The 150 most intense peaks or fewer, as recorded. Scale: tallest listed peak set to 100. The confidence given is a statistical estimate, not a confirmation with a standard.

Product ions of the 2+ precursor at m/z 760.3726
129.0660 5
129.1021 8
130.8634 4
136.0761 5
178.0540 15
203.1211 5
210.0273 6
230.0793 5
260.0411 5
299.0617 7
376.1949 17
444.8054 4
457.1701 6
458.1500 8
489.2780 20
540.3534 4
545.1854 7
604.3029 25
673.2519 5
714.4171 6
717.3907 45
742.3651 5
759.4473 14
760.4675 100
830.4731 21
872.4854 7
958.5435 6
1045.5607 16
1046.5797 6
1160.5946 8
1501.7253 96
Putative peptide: QGSSDSQILDLSNR
Estimated confidence: near certain
Other candidates: none found
Monoisotopic mass: 1518.7274 Da | Precursor mass error: +2.1 ppm | Bond coverage: 8 of 13 | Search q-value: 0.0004 | Source protein: Poly [ADP-ribose] polymerase 1 (PARP1, P09874) | Taxon: Homo sapiens | Measured neutral mass: 1518.731 Da | Cleavage: one end was not made by the enzyme | Order not shown by the fragments: Q1-S4, S12-R14
Fragment ions: 376.1949 y3+ | 489.2780 y4+ | 604.3029 y5+ | 717.3907 y6+ | 830.4731 y7+ | 958.5435 y8+ | 1045.5607 y9+ | 1160.5946 y10+ | 457.1701 b5-H2O+ | 458.1500 b5-NH3+ | 545.1854 b6-NH3+

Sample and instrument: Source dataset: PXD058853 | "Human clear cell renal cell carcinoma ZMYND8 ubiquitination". Derived from Homo sapiens. Protease used: trypsin. MS instrument: LTQ Orbitrap Elite. The peak lists were processed by MaxQuant, which moves fragments of known charge to their 1+ m/z.